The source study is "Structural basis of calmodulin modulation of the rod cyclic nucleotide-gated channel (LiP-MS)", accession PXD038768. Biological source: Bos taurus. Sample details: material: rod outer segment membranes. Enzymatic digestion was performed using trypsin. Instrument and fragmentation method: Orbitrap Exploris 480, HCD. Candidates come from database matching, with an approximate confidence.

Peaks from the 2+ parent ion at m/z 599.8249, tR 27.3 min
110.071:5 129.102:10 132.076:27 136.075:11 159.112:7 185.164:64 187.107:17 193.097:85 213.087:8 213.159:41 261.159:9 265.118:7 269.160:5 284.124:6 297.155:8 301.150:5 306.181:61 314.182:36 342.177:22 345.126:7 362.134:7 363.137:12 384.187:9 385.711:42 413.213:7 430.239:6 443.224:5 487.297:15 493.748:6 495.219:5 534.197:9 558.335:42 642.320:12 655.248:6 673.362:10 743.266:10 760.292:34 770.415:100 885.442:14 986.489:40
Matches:
#1 VLTDPDAPSRK, confident
Elemental formula: C51H87N15O18
Theoretical neutral mass: 1197.6354 Da
Cleavages seen: 6 of 10
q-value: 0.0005
Neutral mass: 1197.635 Da
Interpreted peaks:
| m/z | ion |
|---|---|
| 129.102 | y1-H2O |
| 185.164 | a2 |
| 213.087 | int. DP |
| 213.159 | b2 |
| 284.124 | int. PDA |
| 385.711 | y7++ |
| 443.224 | y8++ |
| 487.297 | y4 |
| 493.748 | y9++ |
| 558.335 | y5 |
| 673.362 | y6 |
| 770.415 | y7 |
| 885.442 | y8 |
| 986.489 | y9 |